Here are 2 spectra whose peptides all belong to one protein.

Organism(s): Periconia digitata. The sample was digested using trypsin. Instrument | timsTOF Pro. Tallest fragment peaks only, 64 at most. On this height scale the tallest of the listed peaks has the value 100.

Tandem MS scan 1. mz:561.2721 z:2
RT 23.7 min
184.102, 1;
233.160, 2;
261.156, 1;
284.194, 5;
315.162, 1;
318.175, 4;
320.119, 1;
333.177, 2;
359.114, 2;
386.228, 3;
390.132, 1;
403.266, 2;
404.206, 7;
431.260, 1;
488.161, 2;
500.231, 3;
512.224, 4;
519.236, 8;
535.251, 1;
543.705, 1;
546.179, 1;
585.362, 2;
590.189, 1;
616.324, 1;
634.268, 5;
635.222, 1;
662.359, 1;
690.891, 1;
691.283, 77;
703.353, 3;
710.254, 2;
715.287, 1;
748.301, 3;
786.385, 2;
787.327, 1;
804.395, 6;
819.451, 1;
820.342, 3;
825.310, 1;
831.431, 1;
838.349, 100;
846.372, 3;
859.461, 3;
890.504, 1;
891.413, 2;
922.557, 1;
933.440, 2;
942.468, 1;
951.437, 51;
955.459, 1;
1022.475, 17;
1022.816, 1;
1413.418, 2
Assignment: VALFGDDAEGK (high, 99%)
Peak annotations:
m/z 261.156: LF internal
m/z 284.194: b3
m/z 315.162: y3-H2O
m/z 320.119: FGD internal
m/z 333.177: y3
m/z 359.114: GDDA internal
m/z 403.266: a4
m/z 404.206: y4
m/z 431.260: b4
m/z 519.236: y5
m/z 634.268: y6
m/z 691.283: y7
m/z 820.342: y8-H2O
m/z 838.349: y8
m/z 933.440: y9-H2O
m/z 951.437: y9
m/z 1022.475: y10

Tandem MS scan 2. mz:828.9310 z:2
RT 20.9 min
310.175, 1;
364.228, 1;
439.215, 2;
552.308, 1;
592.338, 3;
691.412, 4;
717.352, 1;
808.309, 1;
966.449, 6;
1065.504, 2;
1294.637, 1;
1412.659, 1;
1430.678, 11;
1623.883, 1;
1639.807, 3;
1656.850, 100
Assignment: LLHEVVGENNIEYK (high, 99%)
Peak annotations:
m/z 310.175: y2
m/z 364.228: b3
m/z 439.215: y3
m/z 552.308: y4
m/z 592.338: b5
m/z 691.412: b6
m/z 966.449: y8
m/z 1065.504: y9
m/z 1412.659: y12-H2O
m/z 1430.678: y12
m/z 1656.850: precursor

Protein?
FAD-binding domain-containing protein (PDIGIT_LOCUS2288, A0A9W4XEU3).

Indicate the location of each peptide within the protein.
LLHEVVGENNIEYK (136-149), VALFGDDAEGK (188-198).

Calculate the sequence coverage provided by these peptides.
25 out of 455 residues (5%).